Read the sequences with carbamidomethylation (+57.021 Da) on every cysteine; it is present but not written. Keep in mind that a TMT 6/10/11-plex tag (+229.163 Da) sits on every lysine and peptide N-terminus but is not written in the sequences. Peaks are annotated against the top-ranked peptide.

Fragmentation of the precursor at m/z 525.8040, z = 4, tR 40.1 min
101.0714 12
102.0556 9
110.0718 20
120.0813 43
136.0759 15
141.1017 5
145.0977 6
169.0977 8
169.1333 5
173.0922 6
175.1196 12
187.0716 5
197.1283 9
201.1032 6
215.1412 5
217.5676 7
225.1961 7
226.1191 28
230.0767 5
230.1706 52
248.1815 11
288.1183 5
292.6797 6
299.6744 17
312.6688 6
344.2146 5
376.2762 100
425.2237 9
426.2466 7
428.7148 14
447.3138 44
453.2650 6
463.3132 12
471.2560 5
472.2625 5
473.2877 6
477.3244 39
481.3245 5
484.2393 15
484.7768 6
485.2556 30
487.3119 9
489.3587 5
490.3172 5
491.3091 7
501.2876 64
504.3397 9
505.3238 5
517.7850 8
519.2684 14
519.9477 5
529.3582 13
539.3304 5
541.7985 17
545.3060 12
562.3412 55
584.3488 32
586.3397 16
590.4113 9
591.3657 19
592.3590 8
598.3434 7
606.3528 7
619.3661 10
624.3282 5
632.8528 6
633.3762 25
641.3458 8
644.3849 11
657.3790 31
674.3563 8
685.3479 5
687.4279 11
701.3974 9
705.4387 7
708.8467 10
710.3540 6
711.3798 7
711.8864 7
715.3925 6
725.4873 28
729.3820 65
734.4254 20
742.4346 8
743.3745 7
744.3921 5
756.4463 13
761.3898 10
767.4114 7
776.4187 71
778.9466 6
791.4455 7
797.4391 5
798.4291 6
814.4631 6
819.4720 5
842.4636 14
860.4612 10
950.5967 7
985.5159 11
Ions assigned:
ion	m/z
imm. Q	101.07
imm. E	102.06
imm. H	110.07
intact tag	230.17
y1	376.28
b5++	428.71
y6++	453.27
b2-H2O	471.26
b6++	485.26
y2-NH3	487.31
y7-NH3++	501.29
y2	504.34
b7++	541.80
y3	591.37
b8++	598.34
b9-H2O++	632.85
Assignment: VCHTELLLSQVSQK
Posterior probability: 0.99
Other candidates: none close
Modifications: only the fixed ones; Chemical formula: C86[13C]8H160N22[15N]2O27S; Precursor mass error: +2.6 ppm; Backbone bonds with an ion: 7 of 13; From protein: Hamartin (Tsc1, Q9Z136); Residues: 821-834; Neutral mass: 2099.187 Da; Order not shown by the fragments: V1-E5, S9-V11

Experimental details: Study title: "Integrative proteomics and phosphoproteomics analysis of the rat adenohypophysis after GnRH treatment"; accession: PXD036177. Sample species: Rattus norvegicus. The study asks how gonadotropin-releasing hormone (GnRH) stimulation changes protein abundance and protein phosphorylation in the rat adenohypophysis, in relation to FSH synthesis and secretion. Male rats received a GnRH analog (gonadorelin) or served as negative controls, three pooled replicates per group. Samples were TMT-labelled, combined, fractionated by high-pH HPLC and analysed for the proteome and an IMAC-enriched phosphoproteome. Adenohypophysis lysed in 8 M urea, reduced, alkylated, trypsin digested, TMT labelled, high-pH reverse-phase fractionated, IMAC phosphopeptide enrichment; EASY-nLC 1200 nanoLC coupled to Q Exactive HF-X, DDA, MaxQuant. Conditions of this sample: material: adenohypophysis; multiplexed conditions: negative control and GnRH (gonadorelin) treated. Proteins were digested with trypsin. The technique used to fragment the peptides was HCD.